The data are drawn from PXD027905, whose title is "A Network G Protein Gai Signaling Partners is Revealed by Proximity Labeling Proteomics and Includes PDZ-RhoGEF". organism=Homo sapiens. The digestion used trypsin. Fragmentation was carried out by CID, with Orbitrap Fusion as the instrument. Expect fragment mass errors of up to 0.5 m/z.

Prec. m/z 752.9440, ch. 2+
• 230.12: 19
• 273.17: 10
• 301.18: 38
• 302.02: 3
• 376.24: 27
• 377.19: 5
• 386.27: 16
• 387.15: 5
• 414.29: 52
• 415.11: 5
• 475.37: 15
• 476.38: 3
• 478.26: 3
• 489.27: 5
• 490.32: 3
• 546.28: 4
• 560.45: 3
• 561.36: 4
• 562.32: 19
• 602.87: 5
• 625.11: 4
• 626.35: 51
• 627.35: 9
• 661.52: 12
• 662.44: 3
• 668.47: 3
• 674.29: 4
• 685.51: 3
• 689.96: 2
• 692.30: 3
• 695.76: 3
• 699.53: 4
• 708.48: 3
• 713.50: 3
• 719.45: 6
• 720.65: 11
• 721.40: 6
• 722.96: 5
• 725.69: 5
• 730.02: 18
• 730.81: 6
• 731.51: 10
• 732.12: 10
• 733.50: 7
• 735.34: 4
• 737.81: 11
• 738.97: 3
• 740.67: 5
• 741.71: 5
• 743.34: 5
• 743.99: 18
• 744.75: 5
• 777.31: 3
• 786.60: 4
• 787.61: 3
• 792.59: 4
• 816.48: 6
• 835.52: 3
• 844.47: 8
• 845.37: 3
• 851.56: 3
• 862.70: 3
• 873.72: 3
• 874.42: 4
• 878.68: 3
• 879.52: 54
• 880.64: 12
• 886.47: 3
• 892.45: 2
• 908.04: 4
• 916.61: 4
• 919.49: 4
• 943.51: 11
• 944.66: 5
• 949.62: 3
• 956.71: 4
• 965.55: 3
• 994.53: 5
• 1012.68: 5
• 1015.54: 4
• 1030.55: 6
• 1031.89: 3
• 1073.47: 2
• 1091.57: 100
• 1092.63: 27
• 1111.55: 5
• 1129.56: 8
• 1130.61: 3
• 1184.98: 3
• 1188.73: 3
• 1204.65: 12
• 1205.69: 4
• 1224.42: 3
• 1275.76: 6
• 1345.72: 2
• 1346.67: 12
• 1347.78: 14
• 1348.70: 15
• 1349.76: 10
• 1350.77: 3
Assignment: (tmt)-ALPDSMVSVK(tmt)
Chance of being right: 0.99
Mods: a TMT 6/10/11-plex tag on the N-terminus and a TMT 6/10/11-plex tag on K10 | Elemental formula: C61[13C]8H119N13[15N]2O19S | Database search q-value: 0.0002 | Protein: Next to BRCA1 gene 1 protein (NBR1, Q14596) | Residues: 618-627 | Species: Homo sapiens | Measured neutral mass: 1503.873 Da | Stretches of unproven order: none
Marked peaks: 1091.57: y8 | 879.52: y6 | 414.29: b2 | 626.35: b4 | 301.18: b1 | 376.24: y1 | 1092.63: y8+i | 562.32: y3 | 743.99: precursor-H2O²⁺ | 386.27: a2 | 475.37: y2 | 661.52: y4 | 1204.65: y9 | 880.64: y6+i | 943.51: b7 | 273.17: a1 | 627.35: b4+i | 1129.56: b9 | 844.47: b6 | 816.48: a6 | 1030.55: b8 | 1111.55: b9-H2O | 377.19: y1+i | 415.11: b2+i | 994.53: y7 | 602.87: y9²⁺ | 944.66: b7+i | 1205.69: y9+i | 1130.61: b9+i | 845.37: b6+i | 476.38: y2+i | 713.50: b5 | 662.44: y4+i | 1073.47: y8-H2O